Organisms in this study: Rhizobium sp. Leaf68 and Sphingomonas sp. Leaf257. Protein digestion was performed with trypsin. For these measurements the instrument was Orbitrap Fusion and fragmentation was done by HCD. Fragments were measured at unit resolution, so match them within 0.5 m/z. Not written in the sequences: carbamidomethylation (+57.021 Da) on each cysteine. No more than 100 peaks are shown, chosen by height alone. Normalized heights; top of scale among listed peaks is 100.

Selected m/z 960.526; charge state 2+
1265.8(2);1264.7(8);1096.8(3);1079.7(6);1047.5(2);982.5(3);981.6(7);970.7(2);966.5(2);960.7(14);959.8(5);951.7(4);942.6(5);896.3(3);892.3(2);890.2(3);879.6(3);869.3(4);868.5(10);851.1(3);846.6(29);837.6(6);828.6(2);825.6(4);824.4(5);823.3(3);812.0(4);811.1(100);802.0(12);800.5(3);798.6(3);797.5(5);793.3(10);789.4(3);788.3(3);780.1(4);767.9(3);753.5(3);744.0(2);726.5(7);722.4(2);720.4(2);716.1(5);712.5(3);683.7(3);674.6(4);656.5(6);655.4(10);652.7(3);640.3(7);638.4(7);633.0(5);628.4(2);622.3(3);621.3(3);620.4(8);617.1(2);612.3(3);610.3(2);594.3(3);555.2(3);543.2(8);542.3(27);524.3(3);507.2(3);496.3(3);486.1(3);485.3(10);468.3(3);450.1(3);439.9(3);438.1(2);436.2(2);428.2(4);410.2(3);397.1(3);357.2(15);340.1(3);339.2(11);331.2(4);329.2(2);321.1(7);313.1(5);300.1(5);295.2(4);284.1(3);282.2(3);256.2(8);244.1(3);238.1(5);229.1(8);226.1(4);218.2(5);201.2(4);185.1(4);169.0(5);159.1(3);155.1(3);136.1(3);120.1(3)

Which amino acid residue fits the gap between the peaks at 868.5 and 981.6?
A difference of 113.1 is observed; it matches leucine or isoleucine (L/I), residue mass 113.1.

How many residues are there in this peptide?
21 residues in total.

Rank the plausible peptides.
EVAPGTTPADIAAAIGPGLAK (99%)

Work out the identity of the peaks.
y2 (218.2), b2 (229.1), b3-H2O (282.2), b3 (300.1), y3 (331.2), b4 (397.1), b5-H2O (436.2), y5-NH3 (468.3), y5 (485.3), y5 isotope (486.1), y6-H2O (524.3), y6 (542.3), y6 isotope (543.2), b6 (555.2), a7 (628.4), y7 (655.4), y8 (726.5), y9 (797.5), y18-H2O^2 (802.0), y18^2 (811.1), b9 (824.4), y19^2 (846.6), y10 (868.5), y10 isotope (869.3), y11 (981.6), y11 isotope (982.5), y14 (1264.7), y14 isotope (1265.8)

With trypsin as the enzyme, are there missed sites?
None.

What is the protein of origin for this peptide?
Threonine--tRNA ligase (thrS, A0ABU5LLU4, Sphingomonas sanguinis), residues 16 to 36; number of other genes with the same peptide: 1.

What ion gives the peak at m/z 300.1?
Peak m/z 300.1 -> b3: the first 3 residues (EVA), charge 1+.

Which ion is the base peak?
The annotation at m/z 811.1 is y18^2, which stands for the last 18 residues (PGTTPADIAAAIGPGLAK), charge 2+.